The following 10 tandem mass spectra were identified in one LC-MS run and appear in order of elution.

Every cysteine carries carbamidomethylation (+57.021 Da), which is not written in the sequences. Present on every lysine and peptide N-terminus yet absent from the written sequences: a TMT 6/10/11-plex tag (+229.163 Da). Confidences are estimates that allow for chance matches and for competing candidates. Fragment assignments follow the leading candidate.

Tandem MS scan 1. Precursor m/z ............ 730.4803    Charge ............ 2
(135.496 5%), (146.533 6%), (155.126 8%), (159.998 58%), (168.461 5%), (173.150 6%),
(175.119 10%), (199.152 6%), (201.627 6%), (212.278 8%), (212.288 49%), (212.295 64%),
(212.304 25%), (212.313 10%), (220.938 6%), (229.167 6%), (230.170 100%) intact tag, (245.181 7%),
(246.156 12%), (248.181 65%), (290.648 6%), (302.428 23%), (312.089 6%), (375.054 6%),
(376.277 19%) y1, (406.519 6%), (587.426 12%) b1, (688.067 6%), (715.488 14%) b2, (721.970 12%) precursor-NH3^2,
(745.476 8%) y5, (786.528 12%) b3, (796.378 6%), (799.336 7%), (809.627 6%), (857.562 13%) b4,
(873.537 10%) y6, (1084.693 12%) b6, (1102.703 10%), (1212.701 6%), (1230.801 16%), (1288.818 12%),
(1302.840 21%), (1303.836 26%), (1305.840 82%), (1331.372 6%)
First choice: KQAALNK
Certainty: high
Molecular formula: C57[13C]12H121N14[15N]3O16
Mass error: -2.1 ppm
Order not shown by the fragments: L5-N6

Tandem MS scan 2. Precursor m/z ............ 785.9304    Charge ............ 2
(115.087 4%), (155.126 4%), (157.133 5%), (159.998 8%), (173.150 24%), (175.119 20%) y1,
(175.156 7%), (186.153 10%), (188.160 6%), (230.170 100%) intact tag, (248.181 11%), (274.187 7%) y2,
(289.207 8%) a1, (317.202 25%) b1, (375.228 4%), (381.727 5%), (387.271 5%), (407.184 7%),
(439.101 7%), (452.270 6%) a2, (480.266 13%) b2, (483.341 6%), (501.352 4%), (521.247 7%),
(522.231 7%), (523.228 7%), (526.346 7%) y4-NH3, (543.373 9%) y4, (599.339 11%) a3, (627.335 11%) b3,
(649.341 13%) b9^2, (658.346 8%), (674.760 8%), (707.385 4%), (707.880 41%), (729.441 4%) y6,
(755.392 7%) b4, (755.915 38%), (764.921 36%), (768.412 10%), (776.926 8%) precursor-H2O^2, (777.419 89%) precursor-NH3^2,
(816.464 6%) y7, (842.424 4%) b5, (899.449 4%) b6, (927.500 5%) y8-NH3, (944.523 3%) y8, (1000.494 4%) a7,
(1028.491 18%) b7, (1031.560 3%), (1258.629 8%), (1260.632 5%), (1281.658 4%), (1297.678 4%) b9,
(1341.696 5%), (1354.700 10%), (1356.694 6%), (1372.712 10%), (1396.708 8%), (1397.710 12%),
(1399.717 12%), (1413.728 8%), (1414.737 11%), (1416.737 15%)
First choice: SYFQSGELRVR
Certainty: very high
Molecular formula: C67[13C]4H112N19[15N]O20
Mass error: -0.2 ppm
Order not shown by the fragments: L8-R9

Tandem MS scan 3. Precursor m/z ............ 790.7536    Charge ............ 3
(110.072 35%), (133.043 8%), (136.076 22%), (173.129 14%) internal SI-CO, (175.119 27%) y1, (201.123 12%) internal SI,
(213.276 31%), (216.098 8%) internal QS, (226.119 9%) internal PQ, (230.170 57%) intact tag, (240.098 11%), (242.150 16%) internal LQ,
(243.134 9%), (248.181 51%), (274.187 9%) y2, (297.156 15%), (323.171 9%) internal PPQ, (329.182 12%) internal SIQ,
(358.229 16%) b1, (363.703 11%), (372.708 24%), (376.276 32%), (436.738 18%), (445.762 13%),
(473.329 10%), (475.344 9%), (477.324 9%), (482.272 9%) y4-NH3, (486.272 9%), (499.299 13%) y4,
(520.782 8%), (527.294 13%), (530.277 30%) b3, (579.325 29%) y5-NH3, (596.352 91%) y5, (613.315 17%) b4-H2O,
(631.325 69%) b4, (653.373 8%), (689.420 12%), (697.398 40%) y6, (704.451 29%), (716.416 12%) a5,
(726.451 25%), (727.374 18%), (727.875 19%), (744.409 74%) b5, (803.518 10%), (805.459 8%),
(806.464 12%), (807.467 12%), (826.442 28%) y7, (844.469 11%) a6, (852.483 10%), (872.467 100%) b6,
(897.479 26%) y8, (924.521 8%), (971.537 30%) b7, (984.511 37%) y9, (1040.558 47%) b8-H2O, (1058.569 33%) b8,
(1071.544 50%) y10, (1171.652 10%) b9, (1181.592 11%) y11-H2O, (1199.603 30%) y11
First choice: QGDTLQVSIQSSAETPPQVR
Certainty: very high
Molecular formula: C97[13C]4H169N28[15N]O36
Mass error: +0.0 ppm
Order not shown by the fragments: G2-D3, P17-Q18

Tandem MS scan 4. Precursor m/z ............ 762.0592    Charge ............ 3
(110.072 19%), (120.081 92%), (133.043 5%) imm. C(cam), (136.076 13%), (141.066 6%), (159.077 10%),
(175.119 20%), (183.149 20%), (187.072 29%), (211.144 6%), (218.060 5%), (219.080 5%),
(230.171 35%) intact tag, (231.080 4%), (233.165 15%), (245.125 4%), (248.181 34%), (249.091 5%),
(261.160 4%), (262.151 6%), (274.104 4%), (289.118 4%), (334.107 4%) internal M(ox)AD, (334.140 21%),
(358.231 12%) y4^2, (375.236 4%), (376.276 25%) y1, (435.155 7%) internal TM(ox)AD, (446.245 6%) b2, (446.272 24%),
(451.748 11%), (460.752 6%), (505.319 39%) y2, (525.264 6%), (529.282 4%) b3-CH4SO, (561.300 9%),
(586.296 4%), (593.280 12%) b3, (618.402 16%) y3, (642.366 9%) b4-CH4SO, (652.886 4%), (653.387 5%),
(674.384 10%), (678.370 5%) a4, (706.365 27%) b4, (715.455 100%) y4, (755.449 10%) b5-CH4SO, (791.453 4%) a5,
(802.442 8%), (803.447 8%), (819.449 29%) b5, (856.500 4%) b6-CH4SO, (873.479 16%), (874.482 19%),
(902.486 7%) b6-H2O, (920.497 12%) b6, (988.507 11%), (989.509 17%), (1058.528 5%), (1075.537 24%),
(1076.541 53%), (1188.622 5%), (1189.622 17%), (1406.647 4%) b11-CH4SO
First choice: SEM(ox)LLTM(ox)ADCGVPIEK
Certainty: very high
Molecular formula: C91[13C]8H168N20[15N]2O32S3
Mass error: -0.4 ppm
Order not shown by the fragments: S1-E2, M7-V12

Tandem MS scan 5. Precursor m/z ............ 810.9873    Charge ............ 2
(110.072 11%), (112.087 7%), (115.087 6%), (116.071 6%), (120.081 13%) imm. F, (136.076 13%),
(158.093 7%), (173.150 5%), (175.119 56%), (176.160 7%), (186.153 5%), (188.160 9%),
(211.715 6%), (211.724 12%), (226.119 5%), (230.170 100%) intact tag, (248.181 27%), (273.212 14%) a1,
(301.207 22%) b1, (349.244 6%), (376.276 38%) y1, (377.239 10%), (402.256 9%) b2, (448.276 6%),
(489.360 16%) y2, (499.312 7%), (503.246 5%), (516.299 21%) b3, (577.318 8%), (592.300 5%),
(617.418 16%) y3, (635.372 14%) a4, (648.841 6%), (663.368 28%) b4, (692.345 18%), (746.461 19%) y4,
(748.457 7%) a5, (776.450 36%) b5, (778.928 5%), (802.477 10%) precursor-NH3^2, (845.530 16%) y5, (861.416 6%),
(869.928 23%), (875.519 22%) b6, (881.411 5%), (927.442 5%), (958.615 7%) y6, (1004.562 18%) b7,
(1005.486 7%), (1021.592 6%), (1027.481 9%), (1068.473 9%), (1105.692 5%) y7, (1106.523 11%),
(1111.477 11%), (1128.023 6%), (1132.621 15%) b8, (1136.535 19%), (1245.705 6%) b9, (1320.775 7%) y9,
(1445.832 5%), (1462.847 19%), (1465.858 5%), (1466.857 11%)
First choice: ATNFLVEQIK
Certainty: very high
Molecular formula: C69[13C]8H127N15[15N]2O20
Mass error: -3.2 ppm
Order not shown by the fragments: none

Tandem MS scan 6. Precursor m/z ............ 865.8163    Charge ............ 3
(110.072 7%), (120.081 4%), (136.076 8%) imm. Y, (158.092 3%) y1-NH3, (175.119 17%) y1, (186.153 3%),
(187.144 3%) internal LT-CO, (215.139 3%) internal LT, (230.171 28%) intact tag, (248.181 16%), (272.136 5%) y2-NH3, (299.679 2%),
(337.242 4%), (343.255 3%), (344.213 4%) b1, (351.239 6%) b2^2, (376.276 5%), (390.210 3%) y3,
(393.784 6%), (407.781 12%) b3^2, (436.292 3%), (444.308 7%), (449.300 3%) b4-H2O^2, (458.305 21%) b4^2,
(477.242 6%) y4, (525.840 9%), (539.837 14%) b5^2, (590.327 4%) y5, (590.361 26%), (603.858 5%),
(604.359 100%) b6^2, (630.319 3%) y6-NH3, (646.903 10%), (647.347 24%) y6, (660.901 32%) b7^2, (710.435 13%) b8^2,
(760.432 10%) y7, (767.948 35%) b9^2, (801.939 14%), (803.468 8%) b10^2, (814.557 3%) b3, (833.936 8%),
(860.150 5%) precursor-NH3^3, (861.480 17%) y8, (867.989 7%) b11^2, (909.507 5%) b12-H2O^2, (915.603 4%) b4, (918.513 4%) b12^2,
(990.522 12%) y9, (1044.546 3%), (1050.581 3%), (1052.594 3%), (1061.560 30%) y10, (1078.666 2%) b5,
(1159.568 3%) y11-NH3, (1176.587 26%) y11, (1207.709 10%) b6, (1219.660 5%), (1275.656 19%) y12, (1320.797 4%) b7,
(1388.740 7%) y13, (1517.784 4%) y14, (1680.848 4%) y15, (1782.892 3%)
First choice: NKLTYEIVDAETIGLSTNR
Certainty: very high
Molecular formula: C108[13C]8H193N27[15N]2O37
Mass error: -1.9 ppm
Order not shown by the fragments: T17-N18

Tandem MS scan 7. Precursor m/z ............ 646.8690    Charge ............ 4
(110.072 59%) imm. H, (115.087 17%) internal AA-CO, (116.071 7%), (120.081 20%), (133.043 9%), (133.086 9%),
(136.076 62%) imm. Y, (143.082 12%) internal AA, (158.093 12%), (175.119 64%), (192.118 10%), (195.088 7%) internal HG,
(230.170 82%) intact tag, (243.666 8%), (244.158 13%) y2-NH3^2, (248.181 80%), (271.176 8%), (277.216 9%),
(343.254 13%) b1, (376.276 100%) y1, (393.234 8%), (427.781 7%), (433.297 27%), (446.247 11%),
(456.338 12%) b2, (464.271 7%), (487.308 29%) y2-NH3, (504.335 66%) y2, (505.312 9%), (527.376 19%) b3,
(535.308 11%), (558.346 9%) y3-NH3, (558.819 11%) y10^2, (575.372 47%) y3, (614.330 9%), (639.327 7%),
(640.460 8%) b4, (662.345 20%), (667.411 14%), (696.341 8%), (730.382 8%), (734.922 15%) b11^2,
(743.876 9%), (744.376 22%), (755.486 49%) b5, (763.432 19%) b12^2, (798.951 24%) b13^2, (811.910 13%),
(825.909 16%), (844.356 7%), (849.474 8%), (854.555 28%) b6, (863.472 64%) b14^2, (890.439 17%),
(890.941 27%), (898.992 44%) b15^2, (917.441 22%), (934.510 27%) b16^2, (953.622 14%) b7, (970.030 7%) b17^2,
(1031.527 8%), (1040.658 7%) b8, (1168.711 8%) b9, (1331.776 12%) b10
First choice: LLALDVVSQYHGAEAAAAAQK
Certainty: very high
Molecular formula: C110[13C]8H192N28[15N]2O34
Mass error: +1.6 ppm
Order not shown by the fragments: none

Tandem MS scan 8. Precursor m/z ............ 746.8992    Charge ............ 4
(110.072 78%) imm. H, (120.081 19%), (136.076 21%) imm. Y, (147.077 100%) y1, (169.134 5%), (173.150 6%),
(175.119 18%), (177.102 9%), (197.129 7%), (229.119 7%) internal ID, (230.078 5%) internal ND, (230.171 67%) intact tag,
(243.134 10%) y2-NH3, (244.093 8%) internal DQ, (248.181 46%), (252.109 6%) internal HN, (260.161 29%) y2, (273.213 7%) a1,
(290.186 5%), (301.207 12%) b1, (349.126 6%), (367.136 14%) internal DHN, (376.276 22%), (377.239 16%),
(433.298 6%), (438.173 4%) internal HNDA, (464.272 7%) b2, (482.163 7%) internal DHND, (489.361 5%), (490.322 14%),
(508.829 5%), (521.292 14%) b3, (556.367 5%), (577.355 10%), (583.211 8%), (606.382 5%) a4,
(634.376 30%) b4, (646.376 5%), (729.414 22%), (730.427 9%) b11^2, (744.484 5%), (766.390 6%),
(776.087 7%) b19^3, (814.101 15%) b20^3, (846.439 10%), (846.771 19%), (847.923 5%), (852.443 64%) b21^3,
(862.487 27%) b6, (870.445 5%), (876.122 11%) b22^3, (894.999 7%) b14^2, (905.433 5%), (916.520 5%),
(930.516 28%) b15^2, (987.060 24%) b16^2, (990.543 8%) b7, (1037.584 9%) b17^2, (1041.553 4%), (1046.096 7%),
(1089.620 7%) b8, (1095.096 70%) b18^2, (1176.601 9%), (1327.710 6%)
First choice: AYGLIDQVLTRPTMAITDHNDAVLQ
Certainty: very high
Molecular formula: C128[13C]4H215N34[15N]O41S
Mass error: +1.2 ppm
Order not shown by the fragments: I5-D6, L9-R11, P12-M14

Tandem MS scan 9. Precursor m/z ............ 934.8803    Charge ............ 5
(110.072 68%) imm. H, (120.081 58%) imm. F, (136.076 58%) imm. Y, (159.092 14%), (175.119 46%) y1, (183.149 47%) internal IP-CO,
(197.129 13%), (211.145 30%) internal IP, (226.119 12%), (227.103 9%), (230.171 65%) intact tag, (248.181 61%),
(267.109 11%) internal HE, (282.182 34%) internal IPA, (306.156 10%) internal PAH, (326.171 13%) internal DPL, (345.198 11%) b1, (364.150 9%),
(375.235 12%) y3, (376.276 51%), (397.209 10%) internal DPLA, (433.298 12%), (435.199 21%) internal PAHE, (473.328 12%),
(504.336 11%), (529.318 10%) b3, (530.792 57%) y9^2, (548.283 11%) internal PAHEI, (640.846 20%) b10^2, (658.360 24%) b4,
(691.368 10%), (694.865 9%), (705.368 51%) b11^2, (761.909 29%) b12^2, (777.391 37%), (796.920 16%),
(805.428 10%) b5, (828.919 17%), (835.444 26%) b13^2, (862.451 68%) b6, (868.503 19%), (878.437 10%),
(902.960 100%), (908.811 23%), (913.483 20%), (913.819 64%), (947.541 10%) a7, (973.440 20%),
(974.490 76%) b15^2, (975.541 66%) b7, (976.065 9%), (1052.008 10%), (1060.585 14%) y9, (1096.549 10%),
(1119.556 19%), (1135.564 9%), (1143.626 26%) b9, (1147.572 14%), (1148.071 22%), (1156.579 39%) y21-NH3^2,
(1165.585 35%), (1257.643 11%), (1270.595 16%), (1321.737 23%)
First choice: DALEFGIPAHEIFYDPLALPISTGIEEDRGNGRETIESIR
Certainty: high
Molecular formula: C205[13C]4H326N53[15N]O67
Mass error: -4.6 ppm
Order not shown by the fragments: A2-L3, P8-A9, Y14-D15, P16-N31, G32-E37, S38-I39

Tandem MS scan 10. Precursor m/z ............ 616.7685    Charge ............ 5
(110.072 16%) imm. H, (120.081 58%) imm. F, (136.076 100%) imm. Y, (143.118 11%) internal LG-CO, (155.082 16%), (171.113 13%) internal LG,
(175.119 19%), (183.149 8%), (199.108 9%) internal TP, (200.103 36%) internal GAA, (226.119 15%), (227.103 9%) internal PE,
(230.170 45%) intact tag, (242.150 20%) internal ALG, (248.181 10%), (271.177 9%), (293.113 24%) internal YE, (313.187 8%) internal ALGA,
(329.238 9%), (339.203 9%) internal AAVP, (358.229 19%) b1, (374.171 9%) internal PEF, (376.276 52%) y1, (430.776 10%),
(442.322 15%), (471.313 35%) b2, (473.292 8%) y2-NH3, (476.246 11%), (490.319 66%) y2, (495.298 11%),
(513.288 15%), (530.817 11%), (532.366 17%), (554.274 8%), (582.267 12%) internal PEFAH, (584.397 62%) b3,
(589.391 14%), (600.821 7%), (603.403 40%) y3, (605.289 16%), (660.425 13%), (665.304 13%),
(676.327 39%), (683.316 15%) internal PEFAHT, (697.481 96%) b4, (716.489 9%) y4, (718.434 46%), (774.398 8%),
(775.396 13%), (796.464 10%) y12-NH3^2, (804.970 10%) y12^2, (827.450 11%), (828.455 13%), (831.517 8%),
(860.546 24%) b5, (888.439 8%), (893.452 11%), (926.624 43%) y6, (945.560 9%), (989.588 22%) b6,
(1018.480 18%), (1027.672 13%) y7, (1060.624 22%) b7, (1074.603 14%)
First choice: QILLYEALGAAVPEFAHTPLILNK
Certainty: very high
Molecular formula: C140[13C]8H237N31[15N]2O37
Mass error: +5.6 ppm
Order not shown by the fragments: L8-V12, P13-H17, P19-L20
Likely co-fragmented peptide: APDFNNLQILPQLLQGVK, charge 4, m/z 617.37; its peaks: 513.288 b3, 532.366 y3, 660.425 y4, 774.398 b5, 888.439 b6

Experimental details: Species: Synechococcus elongatus PCC 7942 = FACHB-805. Experimental condition: strain: PCC 7942; method: TMT labelling, nanoLC-MS/MS Q Exactive HF-X, HCD DDA; mixed conditions: uninduced, 2 h induced, 4 h induced degron system (3 replicates each). The protein sample was treated with trypsin for digestion.